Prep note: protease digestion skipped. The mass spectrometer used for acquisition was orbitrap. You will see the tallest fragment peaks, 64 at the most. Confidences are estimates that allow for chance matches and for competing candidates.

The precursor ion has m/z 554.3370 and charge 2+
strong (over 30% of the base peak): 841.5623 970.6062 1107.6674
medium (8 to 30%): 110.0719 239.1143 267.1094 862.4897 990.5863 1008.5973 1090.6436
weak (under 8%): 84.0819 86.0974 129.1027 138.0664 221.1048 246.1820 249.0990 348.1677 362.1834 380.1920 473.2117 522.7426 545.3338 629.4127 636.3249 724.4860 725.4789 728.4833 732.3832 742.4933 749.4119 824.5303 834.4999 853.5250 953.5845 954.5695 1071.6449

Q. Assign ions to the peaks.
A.
imm K-NH3: 84.0819
imm L/I: 86.0974
imm H: 110.0719
a2: 239.1143
y2: 246.1820
b2-H2O: 249.0990
b2: 267.1094
b3-H2O: 348.1677
precursor-H2O^2+: 545.3338
b5: 636.3249
b6-NH3: 732.3832
y6: 742.4933
b6: 749.4119
y7-NH3: 824.5303
a7: 834.4999
y7: 841.5623
b7: 862.4897
y8-NH3: 953.5845
y8: 970.6062
b8: 990.5863
precursor: 1107.6674

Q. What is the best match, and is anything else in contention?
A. HEVNRILKV - highly likely, 90%

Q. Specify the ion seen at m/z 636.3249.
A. mz=636.3249; ion=b5; description=the first 5 residues (HEVNR), charge 1+

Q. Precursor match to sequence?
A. The error is +3.1 ppm relative to the theoretical m/z of 554.3353.

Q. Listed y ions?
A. y2, y6, y7 and y8.